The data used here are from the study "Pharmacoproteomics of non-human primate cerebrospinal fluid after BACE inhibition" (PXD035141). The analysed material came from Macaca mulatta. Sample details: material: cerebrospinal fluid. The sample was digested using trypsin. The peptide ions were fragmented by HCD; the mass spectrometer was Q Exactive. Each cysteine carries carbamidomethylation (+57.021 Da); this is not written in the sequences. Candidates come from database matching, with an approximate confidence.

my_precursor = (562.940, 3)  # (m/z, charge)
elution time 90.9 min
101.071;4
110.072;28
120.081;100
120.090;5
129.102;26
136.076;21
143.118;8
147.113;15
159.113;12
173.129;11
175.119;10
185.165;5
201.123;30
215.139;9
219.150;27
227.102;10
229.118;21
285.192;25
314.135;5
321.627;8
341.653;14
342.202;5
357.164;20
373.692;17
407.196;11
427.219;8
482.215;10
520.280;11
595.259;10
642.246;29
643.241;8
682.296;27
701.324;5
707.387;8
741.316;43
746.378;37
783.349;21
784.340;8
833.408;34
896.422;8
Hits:
  CLHACVISPEIMEK, probability 0.99
PTMs: only the fixed ones; Formula: C71H119N19O22S3; Explained intensity: 40%; Cleavages seen: 8 of 13; Order not shown by the fragments: C1-A4, P9-E10, M12-E13
Identified fragments:
110.072 imm. H
129.102 y1-H2O
147.113 y1
314.135 int. SPE
321.627 b5++
373.692 y6++
407.196 y3
427.219 int. ISPE
482.215 b4
520.280 y4
642.246 b5
741.316 b6
746.378 y6
833.408 y7